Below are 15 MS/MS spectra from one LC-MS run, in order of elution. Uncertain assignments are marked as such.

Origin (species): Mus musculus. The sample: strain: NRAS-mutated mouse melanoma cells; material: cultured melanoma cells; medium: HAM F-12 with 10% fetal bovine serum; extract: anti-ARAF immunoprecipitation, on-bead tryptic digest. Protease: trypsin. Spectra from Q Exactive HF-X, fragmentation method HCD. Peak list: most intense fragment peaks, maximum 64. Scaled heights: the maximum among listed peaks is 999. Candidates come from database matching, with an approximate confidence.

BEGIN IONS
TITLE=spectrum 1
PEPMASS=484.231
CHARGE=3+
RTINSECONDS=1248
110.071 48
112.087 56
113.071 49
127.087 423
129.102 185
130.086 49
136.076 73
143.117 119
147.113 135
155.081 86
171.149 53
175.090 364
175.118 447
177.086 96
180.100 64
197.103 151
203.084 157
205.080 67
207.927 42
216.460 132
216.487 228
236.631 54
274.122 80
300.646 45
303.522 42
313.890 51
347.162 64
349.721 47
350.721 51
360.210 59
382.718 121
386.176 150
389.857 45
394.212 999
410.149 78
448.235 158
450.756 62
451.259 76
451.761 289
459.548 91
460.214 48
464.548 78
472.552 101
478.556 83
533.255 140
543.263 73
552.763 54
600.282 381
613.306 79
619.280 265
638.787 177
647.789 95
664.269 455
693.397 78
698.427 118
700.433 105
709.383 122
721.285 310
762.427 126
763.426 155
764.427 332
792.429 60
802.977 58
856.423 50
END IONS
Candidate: GRGDYDGIGGRGDR
Probability correct: 90%
Alternative assignments: none close
PTMs: none | Theoretical neutral mass: 1449.6709 Da | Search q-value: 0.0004
Peak assignments: 394.212 y8++; 664.269 b6+; 175.118 y1+; 600.282 y6-NH3+; 721.285 b7+; 619.280 y12++; 638.787 b13++; 197.103 b2-NH3+; 386.176 b4+; 533.255 y10++; 478.556 parent-NH3+++; 136.076 imm Y; 543.263 y5-NH3+; 347.162 y3+; 112.087 imm R-NH3; 552.763 b11++; 300.646 y6-NH3++

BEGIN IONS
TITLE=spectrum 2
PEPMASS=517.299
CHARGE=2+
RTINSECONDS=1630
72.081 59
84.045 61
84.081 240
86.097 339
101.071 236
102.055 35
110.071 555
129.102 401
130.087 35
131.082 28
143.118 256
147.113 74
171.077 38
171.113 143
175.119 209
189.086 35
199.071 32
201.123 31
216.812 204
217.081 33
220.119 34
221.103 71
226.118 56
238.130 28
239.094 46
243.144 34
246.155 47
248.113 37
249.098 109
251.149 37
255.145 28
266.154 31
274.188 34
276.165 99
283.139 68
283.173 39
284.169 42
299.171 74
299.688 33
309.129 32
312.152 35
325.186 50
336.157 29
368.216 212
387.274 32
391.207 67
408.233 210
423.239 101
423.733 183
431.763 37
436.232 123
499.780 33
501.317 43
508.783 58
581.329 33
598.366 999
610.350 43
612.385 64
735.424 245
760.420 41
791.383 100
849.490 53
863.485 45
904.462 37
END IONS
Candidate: GLQHPNIVR
Probability correct: 99%
Alternative assignments: none close
PTMs: none | Theoretical neutral mass: 1032.5829 Da | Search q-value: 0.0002
Peak assignments: 598.366 y5+; 110.071 imm H; 86.097 imm L/I; 143.118 a2+; 735.424 y6+; 101.071 imm Q; 368.216 y6++; 408.233 a4+; 175.119 y1+; 423.733 y7-NH3++; 171.113 b2+; 436.232 b4+; 299.171 b3+; 84.045 imm Q-NH3; 72.081 imm V; 508.783 parent-NH3++; 325.186 internal PNI; 863.485 y7+; 501.317 y4+; 760.420 b7+; 274.188 y2+; 299.688 y5++; 387.274 y3+

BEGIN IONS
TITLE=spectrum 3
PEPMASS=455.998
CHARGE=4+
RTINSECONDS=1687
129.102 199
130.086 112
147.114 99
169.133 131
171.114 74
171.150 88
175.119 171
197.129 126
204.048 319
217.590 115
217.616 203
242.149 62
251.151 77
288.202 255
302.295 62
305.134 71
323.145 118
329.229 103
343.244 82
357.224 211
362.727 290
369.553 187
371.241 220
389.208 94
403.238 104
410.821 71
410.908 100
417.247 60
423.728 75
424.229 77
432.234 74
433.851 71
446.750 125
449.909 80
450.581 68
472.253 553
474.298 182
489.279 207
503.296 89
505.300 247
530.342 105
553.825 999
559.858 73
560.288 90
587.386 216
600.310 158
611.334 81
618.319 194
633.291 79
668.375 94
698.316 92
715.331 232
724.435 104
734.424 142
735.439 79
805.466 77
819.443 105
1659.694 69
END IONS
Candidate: RSLDQDPVVRTHEIR
Probability correct: 99%
Alternative assignments: none close
PTMs: none | Theoretical neutral mass: 1819.9653 Da | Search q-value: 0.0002
Peak assignments: 553.825 y9++; 472.253 b4+; 288.202 y2+; 505.300 y8++; 715.331 b6+; 357.224 b3+; 369.553 y9+++; 175.119 y1+; 600.310 b5+; 169.133 internal PV-CO; 197.129 internal PV; 329.229 a3+; 698.316 b6-NH3+; 611.334 y10++; 450.581 y11+++; 417.247 y3+

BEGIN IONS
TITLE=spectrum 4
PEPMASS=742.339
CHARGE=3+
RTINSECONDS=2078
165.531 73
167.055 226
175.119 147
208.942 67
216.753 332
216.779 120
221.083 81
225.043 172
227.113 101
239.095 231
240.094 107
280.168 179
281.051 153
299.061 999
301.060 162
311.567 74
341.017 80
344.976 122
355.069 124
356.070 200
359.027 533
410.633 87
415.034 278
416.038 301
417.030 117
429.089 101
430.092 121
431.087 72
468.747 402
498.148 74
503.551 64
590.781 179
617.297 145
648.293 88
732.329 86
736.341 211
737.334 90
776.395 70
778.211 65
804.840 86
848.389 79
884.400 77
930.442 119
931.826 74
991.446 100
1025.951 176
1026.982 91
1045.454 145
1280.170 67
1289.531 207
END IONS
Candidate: SRSQASPSEDEDTFELRDR
Probability correct: 90%
Alternative assignments: none close
PTMs: none | Theoretical neutral mass: 2223.9992 Da | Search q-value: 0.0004
Peak assignments: 468.747 y7++; 736.341 parent-H2O+++; 1289.531 b12+; 590.781 y9++; 280.168 y4++; 1025.951 b18++; 175.119 y1+; 617.297 b6+; 1045.454 b10+; 930.442 b9+; 227.113 b2-NH3+; 991.446 y17++; 648.293 y10++; 848.389 y14++

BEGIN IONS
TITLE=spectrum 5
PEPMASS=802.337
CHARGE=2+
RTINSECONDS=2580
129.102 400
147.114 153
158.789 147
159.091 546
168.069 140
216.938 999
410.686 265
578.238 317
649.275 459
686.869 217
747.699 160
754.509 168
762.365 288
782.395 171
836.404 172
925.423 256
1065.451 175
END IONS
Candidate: WSNSGM[Oxidation]YLASGGDDK
Probability correct: 90%
Alternative assignments: none close
PTMs: oxidation on M6 | Theoretical neutral mass: 1602.6620 Da | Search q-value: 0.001
Peak assignments: 159.091 imm W; 649.275 y7+; 129.102 y1-H2O+; 578.238 y6+; 762.365 y8+; 925.423 y9+; 147.114 y1+

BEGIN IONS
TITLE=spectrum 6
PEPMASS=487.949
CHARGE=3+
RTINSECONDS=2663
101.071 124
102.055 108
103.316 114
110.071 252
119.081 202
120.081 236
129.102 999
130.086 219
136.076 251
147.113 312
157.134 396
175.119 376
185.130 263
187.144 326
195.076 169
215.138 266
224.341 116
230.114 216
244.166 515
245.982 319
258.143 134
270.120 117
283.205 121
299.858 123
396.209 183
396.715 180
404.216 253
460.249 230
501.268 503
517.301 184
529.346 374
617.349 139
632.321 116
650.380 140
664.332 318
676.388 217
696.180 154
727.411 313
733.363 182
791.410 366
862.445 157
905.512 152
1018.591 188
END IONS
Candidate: TQTILLKYPQEK
Probability correct: 99%
Alternative assignments: none close
PTMs: none | Theoretical neutral mass: 1460.8239 Da | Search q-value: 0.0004
Peak assignments: 129.102 y1-H2O+; 501.268 y4+; 664.332 y5+; 147.113 y1+; 404.216 y3+; 136.076 imm Y; 130.086 y1-NH3+; 230.114 b2+; 1018.591 y8+; 396.715 y6++; 905.512 y7+; 258.143 y2-H2O+; 101.071 imm Q; 102.055 imm E

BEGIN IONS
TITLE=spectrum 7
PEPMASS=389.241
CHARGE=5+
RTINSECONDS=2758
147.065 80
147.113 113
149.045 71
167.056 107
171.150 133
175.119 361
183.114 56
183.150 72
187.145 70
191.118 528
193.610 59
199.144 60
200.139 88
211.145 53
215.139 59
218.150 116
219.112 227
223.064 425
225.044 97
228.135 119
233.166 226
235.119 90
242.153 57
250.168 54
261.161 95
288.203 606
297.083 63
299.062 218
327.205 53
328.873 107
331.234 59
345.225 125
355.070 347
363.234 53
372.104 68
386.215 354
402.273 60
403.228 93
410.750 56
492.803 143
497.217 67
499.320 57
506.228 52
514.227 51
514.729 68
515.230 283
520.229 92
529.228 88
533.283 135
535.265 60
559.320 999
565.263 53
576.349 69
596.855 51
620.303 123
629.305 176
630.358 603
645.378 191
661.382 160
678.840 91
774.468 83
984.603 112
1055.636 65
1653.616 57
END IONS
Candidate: VVQVVKPHAPLIKFPNR
Probability correct: 99%
Alternative assignments: none close
PTMs: none | Theoretical neutral mass: 1941.1676 Da | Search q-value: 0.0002
Peak assignments: 175.119 y1+; 386.215 y3+; 645.378 y11++; 661.382 y5+; 492.803 y8++; 533.283 y4+; 171.150 a2+; 984.603 y8+; 328.873 y8+++; 774.468 y6+; 576.349 b11-NH3++; 1055.636 b10+; 199.144 b2+; 193.610 y3++; 327.205 b3+; 596.855 y10++

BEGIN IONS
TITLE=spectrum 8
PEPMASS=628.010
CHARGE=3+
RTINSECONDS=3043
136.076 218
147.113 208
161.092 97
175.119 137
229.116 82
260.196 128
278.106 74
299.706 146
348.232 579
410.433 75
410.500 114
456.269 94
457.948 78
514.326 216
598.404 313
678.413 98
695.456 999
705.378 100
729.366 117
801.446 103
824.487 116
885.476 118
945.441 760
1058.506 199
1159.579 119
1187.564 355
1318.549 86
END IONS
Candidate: RWIGSETDLEPPVVKR
Probability correct: 90%
Alternative assignments: none close
PTMs: none | Theoretical neutral mass: 1881.0108 Da | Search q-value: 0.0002
Peak assignments: 695.456 y6+; 945.441 b8+; 348.232 y6++; 1187.564 b10+; 598.404 y5+; 299.706 y5++; 175.119 y1+; 1159.579 a10+; 729.366 b6+; 824.487 y7+; 456.269 b3+; 229.116 internal DL

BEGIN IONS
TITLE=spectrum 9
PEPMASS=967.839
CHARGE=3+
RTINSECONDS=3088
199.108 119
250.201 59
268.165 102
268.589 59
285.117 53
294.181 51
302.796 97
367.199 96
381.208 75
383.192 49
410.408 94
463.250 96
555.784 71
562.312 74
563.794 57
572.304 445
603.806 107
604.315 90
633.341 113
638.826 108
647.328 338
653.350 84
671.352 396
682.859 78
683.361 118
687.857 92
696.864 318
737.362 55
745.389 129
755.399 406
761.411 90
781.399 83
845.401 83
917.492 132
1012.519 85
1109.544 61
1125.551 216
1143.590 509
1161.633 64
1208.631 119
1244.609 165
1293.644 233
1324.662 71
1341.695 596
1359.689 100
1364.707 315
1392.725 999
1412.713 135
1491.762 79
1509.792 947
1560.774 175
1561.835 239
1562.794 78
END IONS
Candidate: SPPVSVNRNSSPAVPAPTPEGVQAVNTTK
Probability correct: 90%
Alternative assignments: none close
PTMs: none | Theoretical neutral mass: 2900.4992 Da | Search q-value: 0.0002
Peak assignments: 1392.725 b14+; 1509.792 y15+; 1341.695 y13+; 1143.590 y11+; 572.304 y11++; 755.399 y15++; 671.352 y13++; 647.328 b13++; 696.864 b14++; 1293.644 b13+; 1125.551 b11+; 1412.713 y14+; 917.492 y9+; 745.389 b15++; 1208.631 y24-H2O++; 199.108 internal PT; 638.826 b13-NH3++; 268.165 internal PAV; 367.199 internal PAPT; 463.250 y4+; 687.857 b14-H2O++; 761.411 y7+; 1012.519 b21-H2O++; 1491.762 y15-H2O+; 381.208 b4+; 562.312 y5+; 1324.662 y13-NH3+; 563.794 y11-NH3++; 294.181 internal PPV; 383.192 internal PEGV

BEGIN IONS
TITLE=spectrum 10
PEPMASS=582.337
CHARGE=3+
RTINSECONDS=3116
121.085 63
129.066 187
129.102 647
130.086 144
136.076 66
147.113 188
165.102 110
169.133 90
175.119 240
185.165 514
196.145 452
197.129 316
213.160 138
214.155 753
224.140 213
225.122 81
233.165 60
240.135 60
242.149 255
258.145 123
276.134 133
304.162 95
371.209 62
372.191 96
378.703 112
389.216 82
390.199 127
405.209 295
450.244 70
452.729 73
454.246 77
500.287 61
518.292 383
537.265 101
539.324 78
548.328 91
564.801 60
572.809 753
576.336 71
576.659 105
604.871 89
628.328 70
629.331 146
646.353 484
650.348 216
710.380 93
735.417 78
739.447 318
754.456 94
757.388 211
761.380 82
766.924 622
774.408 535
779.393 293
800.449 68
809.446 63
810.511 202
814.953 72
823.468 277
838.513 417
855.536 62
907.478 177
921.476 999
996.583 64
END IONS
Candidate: VILREQVKELFNEK
Probability correct: 99%
Alternative assignments: none close
PTMs: none | Theoretical neutral mass: 1743.9883 Da | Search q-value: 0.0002
Peak assignments: 129.102 y1-H2O+; 766.924 y12++; 185.165 a2+; 838.513 b7+; 739.447 b6+; 779.393 y6+; 823.468 y13++; 650.348 y5+; 147.113 y1+; 907.478 y7+; 130.086 y1-NH3+; 213.160 b2+; 390.199 y3+; 258.145 y2-H2O+; 576.659 parent-NH3+++; 537.265 y4+; 372.191 y3-H2O+; 710.380 y11++; 548.328 b9++; 604.871 b10++; 761.380 y6-H2O+; 735.417 b12++; 539.324 b9-H2O++; 454.246 y7++; 814.953 y13-NH3++; 576.336 parent-H2O+++; 233.165 b4-NH3++
Probable second peptide in the scan: QIFQQLTER (2+, m/z 581.81): 175.119 y1+; 242.149 b2+; 304.162 y2+; 389.216 b3+; 405.209 y3+; 518.292 y4+; 646.353 y5+; 774.408 y6+; 921.476 y7+

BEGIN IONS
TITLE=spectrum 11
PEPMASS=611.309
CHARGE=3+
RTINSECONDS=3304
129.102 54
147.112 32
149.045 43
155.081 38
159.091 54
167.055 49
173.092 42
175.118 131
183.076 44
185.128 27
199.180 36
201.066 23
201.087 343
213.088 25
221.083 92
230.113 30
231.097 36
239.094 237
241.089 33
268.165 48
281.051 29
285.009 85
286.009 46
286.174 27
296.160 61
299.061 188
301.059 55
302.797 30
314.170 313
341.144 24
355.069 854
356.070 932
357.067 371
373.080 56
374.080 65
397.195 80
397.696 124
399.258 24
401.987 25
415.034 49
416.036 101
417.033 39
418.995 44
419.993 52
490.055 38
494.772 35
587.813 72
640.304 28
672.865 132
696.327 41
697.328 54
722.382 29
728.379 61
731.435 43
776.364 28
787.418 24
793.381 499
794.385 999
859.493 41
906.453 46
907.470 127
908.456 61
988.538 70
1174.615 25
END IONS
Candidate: EETQGLWEQSKEVLR
Probability correct: 90%
Alternative assignments: none close
PTMs: none | Theoretical neutral mass: 1830.9112 Da | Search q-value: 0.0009
Peak assignments: 672.865 y11++; 175.118 y1+; 587.813 y9++; 988.538 y8+; 728.379 y12-NH3++; 159.091 imm W; 731.435 y6+; 859.493 y7+; 231.097 a2+; 494.772 y8++; 1174.615 y9+; 787.418 y13++

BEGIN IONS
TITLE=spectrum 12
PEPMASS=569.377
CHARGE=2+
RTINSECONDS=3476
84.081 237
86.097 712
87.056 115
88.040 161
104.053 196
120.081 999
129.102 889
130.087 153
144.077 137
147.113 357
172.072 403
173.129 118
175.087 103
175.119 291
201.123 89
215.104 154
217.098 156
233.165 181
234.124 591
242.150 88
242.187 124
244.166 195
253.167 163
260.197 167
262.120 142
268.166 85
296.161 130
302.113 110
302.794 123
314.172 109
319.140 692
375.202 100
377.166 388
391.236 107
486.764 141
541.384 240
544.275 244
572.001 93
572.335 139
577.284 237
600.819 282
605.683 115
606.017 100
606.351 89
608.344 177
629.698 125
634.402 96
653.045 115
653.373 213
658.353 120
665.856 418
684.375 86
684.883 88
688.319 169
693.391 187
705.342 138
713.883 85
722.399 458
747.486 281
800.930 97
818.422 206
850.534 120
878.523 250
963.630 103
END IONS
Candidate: IRVTVPALLR
Probability correct: 60%
Alternative assignments: something else, probability 40%
Peak assignments: 86.097 imm L/I; 175.119 y1+; 253.167 b2-NH3+; 850.534 b8+; 963.630 b9+

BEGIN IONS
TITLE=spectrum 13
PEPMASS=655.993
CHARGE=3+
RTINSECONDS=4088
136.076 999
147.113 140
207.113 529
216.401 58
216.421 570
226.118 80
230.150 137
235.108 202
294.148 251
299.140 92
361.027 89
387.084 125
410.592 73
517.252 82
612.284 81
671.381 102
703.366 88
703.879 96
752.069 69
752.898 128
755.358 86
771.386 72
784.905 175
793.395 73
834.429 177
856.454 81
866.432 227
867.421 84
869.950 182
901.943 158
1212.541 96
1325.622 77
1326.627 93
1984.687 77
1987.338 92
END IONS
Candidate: YAYYDTERIGVDLIM[Oxidation]K
Probability correct: 90%
Alternative assignments: none close
PTMs: oxidation on M15 | Theoretical neutral mass: 1964.9554 Da | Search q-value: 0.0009
Peak assignments: 136.076 imm Y; 207.113 a2+; 294.148 y2+; 866.432 y14++; 235.108 b2+; 869.950 y15-CH4SO++; 834.429 y14-CH4SO++; 784.905 y13++; 901.943 y15++; 147.113 y1+; 230.150 y2-CH4SO+; 752.898 y13-CH4SO++; 703.366 y12++

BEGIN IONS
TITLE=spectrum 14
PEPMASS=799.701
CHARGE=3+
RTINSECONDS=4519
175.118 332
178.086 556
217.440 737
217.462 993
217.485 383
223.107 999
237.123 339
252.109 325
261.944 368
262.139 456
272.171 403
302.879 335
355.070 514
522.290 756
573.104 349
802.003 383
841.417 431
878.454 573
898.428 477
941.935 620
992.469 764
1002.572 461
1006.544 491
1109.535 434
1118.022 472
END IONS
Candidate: YSYTSNSDDNMLKNIELFDK
Probability correct: 90%
Alternative assignments: none close
PTMs: none | Theoretical neutral mass: 2396.0842 Da | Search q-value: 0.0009
Peak assignments: 223.107 a2+; 992.469 y17++; 522.290 y4+; 941.935 y16++; 878.454 y7+; 1006.544 y8+; 898.428 y15++; 262.139 y2+; 841.417 y14++

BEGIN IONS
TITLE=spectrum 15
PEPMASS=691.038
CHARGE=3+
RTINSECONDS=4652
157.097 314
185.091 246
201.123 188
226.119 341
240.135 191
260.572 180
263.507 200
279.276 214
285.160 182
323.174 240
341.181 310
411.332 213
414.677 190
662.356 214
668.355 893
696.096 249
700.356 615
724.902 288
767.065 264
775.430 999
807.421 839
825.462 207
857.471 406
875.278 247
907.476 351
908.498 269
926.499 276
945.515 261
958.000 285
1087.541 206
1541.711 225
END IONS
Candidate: GVTTVTLPM[Oxidation]IFNSSYLRR
Probability correct: 60%
Alternative assignments: something else, probability 40%
Peak assignments: 668.355 y11-CH4SO++; 807.421 y13++; 700.356 y11++; 907.476 y15++; 157.097 b2+; 341.181 b4-H2O+; 958.000 y16++; 240.135 b3-H2O+